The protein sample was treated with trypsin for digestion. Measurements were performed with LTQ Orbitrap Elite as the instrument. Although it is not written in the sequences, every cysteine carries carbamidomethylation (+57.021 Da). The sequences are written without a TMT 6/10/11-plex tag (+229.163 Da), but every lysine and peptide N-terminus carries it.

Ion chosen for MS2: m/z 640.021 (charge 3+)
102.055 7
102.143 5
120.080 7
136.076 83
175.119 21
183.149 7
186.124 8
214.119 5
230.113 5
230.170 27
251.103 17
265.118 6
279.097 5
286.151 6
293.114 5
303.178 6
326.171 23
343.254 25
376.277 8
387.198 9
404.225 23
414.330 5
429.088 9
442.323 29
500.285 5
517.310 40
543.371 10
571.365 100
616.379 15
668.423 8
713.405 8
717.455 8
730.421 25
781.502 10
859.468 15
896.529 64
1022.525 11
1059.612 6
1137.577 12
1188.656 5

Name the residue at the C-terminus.
It is arginine (R).

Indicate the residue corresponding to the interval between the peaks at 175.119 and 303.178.
The interval measures 128.059 and matches glutamine (Q), residue mass 128.059.

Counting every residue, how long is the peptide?
It has 14 residues.

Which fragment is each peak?
  175.12 y1
  303.18 y2
  404.23 y3
  517.31 y4
  616.38 y5
  730.42 y6
  859.47 y7
  1022.53 y8
  343.25 b1
  442.32 b2
  571.37 b3
  668.42 b4
  781.50 b5
  896.53 b6
  286.15 y2-17
  387.20 y3-17
  500.29 y4-17
  414.33 a2
  543.37 a3
  186.12 int. NV-28
  214.12 int. NV
  230.11 int. TQ
  251.10 int. DY-28
  265.12 int. YE-28
  279.10 int. DY
  293.11 int. YE
  326.17 int. VEP
  102.06 Imm-E
  136.08 Imm-Y
  230.17 tag ion

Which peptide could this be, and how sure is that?
LVEPLDYENVITQR
Confidence: confident, 99%

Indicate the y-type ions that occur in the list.
y1, y2, y3, y4, y5, y6, y7 and y8.

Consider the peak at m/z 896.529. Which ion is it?
mz=896.529; ion=b6; description=the first 6 residues (LVEPLD), charge 1+

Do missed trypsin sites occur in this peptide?
No missed sites.

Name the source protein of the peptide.
Dedicator of cytokinesis 11 (Dock11, A0A0G2JV16), residues 39 to 52.